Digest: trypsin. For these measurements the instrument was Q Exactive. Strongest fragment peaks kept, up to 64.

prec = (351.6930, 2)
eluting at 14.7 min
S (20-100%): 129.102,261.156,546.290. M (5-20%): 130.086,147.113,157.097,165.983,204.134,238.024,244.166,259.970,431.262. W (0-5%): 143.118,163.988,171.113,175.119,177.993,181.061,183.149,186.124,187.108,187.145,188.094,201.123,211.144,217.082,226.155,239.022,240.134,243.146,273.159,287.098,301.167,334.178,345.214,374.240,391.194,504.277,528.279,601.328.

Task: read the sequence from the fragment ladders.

The neutral mass of the precursor (m/z 351.6930, 2+) is 701.371 Da.

y ions, from the C-terminus, starting at water plus a proton (19.018):
y1 147.113: +128.095 = K
y2 204.134: +57.021 = G
y3 261.156: +57.022 = G
y4 374.240: +113.084 = L/I
y5 431.262: +57.022 = G
y6 546.290: +115.028 = D
What remains between the final y ion and the whole peptide (MH+)? 156.09 = a gap that may be R, or G + V (this step gives no order)

Reading, N- to C-terminus: <gap 156.09>DGLGGK (unresolved stretches are given as masses). L is written for L/I.

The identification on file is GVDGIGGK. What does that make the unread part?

156.09 Da is GV, whose residues add up to 156.090.
Calculated mass 701.371 Da; observed 701.371 Da.

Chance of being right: 0.99
Annotation:
- 129.102: a(2)
- 130.086: y(1)-NH3
- 143.118: internal GI-CO
- 147.113: y(1)
- 157.097: b(2)
- 171.113: internal GI
- 186.124: y(2)-H2O
- 187.108: y(2)-NH3
- 204.134: y(2)
- 243.146: y(3)-H2O
- 261.156: y(3)
- 374.240: y(4)
- 431.262: y(5)
- 528.279: y(6)-H2O
- 546.290: y(6)